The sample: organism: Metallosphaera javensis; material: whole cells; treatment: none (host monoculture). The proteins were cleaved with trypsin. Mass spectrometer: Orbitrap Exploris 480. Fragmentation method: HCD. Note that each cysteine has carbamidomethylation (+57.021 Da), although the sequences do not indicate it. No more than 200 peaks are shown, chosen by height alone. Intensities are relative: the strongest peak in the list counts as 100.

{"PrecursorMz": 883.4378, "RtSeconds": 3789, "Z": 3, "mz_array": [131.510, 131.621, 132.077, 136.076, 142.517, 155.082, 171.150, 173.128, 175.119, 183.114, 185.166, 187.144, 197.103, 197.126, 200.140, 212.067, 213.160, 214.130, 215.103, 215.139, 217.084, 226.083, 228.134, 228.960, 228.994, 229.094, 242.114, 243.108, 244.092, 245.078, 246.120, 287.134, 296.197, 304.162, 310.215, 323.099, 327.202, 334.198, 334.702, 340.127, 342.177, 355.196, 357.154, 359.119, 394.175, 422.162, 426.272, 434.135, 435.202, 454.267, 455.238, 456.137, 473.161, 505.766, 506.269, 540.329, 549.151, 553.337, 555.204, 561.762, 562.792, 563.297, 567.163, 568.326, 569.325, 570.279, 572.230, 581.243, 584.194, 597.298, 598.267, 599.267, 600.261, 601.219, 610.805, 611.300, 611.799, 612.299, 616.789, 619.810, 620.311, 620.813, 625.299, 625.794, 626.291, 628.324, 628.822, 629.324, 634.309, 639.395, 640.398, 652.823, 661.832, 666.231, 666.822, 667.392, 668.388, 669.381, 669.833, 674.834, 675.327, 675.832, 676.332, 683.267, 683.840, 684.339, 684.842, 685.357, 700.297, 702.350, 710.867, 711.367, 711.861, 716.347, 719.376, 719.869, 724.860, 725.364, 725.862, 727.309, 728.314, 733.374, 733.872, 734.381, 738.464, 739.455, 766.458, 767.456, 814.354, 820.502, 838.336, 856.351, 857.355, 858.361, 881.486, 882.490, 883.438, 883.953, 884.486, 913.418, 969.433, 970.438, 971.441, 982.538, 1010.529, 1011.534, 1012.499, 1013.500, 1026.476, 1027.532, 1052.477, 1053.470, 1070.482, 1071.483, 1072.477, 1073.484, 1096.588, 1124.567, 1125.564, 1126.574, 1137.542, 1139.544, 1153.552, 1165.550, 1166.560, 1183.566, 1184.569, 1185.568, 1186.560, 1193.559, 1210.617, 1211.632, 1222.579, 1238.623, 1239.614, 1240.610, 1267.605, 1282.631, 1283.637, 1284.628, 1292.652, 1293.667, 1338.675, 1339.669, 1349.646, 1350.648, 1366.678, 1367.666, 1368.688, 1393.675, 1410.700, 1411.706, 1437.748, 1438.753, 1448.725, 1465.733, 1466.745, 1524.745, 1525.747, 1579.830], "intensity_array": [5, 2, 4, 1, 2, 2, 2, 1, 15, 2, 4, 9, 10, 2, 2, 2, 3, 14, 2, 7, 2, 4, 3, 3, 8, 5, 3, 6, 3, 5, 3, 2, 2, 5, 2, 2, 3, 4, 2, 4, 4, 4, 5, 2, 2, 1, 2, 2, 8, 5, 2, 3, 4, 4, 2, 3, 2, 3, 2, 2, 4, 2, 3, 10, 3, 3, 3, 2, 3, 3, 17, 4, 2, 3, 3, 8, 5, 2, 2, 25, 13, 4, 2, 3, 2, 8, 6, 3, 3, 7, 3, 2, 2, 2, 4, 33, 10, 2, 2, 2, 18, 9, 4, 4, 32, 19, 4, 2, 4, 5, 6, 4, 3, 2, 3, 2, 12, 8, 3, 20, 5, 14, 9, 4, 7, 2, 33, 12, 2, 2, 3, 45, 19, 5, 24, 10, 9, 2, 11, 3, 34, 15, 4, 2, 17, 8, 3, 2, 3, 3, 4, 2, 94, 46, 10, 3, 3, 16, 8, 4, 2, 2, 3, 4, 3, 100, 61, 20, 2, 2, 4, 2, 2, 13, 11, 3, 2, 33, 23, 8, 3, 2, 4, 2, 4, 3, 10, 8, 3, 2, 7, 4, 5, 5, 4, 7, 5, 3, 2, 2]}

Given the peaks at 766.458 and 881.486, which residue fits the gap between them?
A residue mass of 115.027, that of aspartate (D), matches the observed gap of 115.028.

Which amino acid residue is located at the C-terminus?
Residue: arginine (R).

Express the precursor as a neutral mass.
The m/z less the proton mass (1.00728), all multiplied by 3, is 2647.292 Da.

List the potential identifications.
- GRPGSLVVDENNQVITIEEYMER, confident, 99%

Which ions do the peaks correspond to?
m/z 175.12: y1
m/z 304.16: y2
m/z 435.20: y3
m/z 598.27: y4
m/z 727.31: y5
m/z 856.35: y6
m/z 969.43: y7
m/z 1070.48: y8
m/z 1183.57: y9
m/z 1282.63: y10
m/z 1410.70: y11
m/z 1524.75: y12
m/z 214.13: b2
m/z 455.24: b5
m/z 568.33: b6
m/z 667.39: b7
m/z 334.20: b7++
m/z 766.46: b8
m/z 881.49: b9
m/z 1010.53: b10
m/z 505.77: b10++
m/z 1124.57: b11
m/z 562.79: b11++
m/z 1238.62: b12
m/z 619.81: b12++
m/z 1366.68: b13
m/z 683.84: b13++
m/z 1465.73: b14
m/z 733.37: b14++
m/z 287.13: y2-NH3
m/z 581.24: y4-NH3
m/z 838.34: y6-H2O
m/z 1052.48: y8-H2O
m/z 1165.55: y9-H2O
m/z 1393.68: y11-NH3
m/z 197.10: b2-NH3
m/z 610.81: b12-H2O++
m/z 611.30: b12-NH3++
m/z 1349.65: b13-NH3
m/z 674.83: b13-H2O++
m/z 675.33: b13-NH3++
m/z 1448.73: b14-NH3
m/z 724.86: b14-NH3++
m/z 540.33: a6
m/z 639.40: a7
m/z 738.46: a8
m/z 982.54: a10
m/z 1210.62: a12
m/z 1338.68: a13
m/z 1437.75: a14
m/z 883.44: precursor+++
m/z 155.08: PG internal
m/z 185.17: LV-CO internal
m/z 187.14: IT-CO internal
m/z 200.14: QV-CO internal
m/z 213.16: LV internal
m/z 215.10: VD internal
m/z 215.14: IT internal
m/z 217.08: DE-CO internal
m/z 226.08: EN-H2O internal
m/z 228.13: QV internal
m/z 229.09: NN internal
m/z 242.11: PGS internal
m/z 243.11: NQ internal
m/z 244.09: EN internal
m/z 245.08: DE internal
m/z 342.18: NQV internal
m/z 355.20: PGSL internal
m/z 357.15: NNQ internal
m/z 359.12: DEN internal
m/z 454.27: PGSLV internal
m/z 473.16: DENN internal
m/z 553.34: PGSLVV internal
m/z 136.08: immonium Y
m/z 334.70: b7++ iso1
m/z 506.27: b10++ iso1
m/z 563.30: b11++ iso1
m/z 569.33: b6 iso1
m/z 599.27: y4 iso1
m/z 611.80: b12-NH3++ iso1
m/z 612.30: b12-NH3++ iso2
m/z 620.31: b12++ iso1
m/z 620.81: b12++ iso2
m/z 640.40: a7 iso1
m/z 675.83: b13-NH3++ iso1
m/z 676.33: b13-NH3++ iso2
m/z 684.34: b13++ iso1
m/z 684.84: b13++ iso2
m/z 725.36: b14-NH3++ iso1
m/z 725.86: b14-NH3++ iso2
m/z 728.31: y5 iso1
m/z 733.87: b14++ iso1
m/z 767.46: b8 iso1
m/z 857.36: y6 iso1
m/z 858.36: y6 iso2
m/z 882.49: b9 iso1
m/z 970.44: y7 iso1
m/z 971.44: y7 iso2
m/z 1011.53: b10 iso1
m/z 1071.48: y8 iso1
m/z 1072.48: y8 iso2
m/z 1073.48: y8 iso3
m/z 1125.56: b11 iso1
m/z 1126.57: b11 iso2
m/z 1166.56: y9-H2O iso1
m/z 1184.57: y9 iso1
m/z 1185.57: y9 iso2
m/z 1283.64: y10 iso1
m/z 1339.67: a13 iso1
m/z 1350.65: b13-NH3 iso1
m/z 1411.71: y11 iso1
m/z 1438.75: a14 iso1
m/z 1466.75: b14 iso1
m/z 1525.75: y12 iso1

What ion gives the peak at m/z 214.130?
m/z 214.130 = b2; the first 2 residues (GR), charge 1+.

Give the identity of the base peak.
The peak at m/z 1183.566 is assigned to y9, which represents the last 9 residues (ITIEEYMER), charge 1+.